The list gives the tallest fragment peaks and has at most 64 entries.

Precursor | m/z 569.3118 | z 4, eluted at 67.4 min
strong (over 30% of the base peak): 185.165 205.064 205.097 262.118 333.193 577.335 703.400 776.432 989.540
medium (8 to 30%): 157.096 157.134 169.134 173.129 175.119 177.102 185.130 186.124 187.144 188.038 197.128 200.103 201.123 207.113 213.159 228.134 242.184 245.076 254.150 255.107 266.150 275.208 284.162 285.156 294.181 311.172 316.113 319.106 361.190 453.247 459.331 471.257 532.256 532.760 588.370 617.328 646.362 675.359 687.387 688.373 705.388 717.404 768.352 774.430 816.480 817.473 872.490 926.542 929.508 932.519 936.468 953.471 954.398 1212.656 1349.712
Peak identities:
y2 +KK	275.208
y4 +AL	459.331
y5 +E	588.370
y6 +D	703.400
y7 +I	816.480
y12	1212.656
y13 +H	1349.712
y13++	675.359
y15++ +VV	774.430
y17++ +PV	872.490
y18++ +N	929.508
b2 +LV	213.159
b13++	617.328
a2	185.165
a3	242.184
internal NPV	311.172
internal DEA	316.113
internal GM(+15.99)N	319.106
Proposed sequence: LVGM(+15.99)NPVVVHGGGPQIDEALKK
Assignment confidence: confident
Modified residues: oxidation on M4
Elemental formula: C100H168N28O30S
Monoisotopic mass: 2273.2202 Da
Precursor mass error: -0.9 ppm
Bond coverage: 12 of 21
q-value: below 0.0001

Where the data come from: Sample organism: Cupriavidus metallidurans CH34. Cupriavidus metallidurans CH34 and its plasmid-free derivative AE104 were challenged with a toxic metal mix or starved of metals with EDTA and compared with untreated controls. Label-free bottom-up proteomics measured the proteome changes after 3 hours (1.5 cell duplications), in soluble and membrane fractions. Recorded for this sample: medium: Tris-buffered mineral salt medium with sodium gluconate. Peptides were generated by digestion with trypsin. Spectra were recorded on Orbitrap Exploris 480 using HCD fragmentation.